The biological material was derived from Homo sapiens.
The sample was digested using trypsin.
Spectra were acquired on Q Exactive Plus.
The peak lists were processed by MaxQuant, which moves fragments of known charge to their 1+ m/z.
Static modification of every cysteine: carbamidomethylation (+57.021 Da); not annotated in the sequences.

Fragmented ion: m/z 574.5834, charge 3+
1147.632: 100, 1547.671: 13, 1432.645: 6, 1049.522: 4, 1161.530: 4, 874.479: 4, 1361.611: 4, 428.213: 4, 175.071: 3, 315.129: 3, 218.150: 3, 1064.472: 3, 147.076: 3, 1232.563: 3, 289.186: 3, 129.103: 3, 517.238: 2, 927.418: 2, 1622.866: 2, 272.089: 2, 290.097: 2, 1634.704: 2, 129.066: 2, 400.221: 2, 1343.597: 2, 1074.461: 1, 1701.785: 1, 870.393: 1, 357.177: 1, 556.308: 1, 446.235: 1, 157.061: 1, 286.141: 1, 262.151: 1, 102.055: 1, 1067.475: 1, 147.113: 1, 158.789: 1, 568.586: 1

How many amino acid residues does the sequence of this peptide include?
The peptide is 19 residues long.

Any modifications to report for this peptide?
Nope.

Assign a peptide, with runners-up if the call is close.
{"SSDAEAPHGPPDDGGAGGK": "almost certain"}

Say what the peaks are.
| m/z | ion |
|---|---|
| 1547.671 | y17 |
| 1432.645 | y16 |
| 1161.530 | y13 |
| 1361.611 | y15 |
| 175.071 | b2 |
| 1064.472 | y12 |
| 147.076 | a2 |
| 1232.563 | y14 |
| 129.103 | y1-H2O |
| 927.418 | y11 |
| 272.089 | b3-H2O |
| 290.097 | b3 |
| 1634.704 | y18 |
| 1343.597 | y15-H2O |
| 870.393 | y10 |
| 446.235 | y6 |
| 157.061 | b2-H2O |
| 102.055 | imm E |
| 147.113 | y1 |

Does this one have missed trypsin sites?
Zero.

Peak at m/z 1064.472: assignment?
That peak, m/z 1064.472, is y12: the last 12 residues (HGPPDDGGAGGK), charge 1+.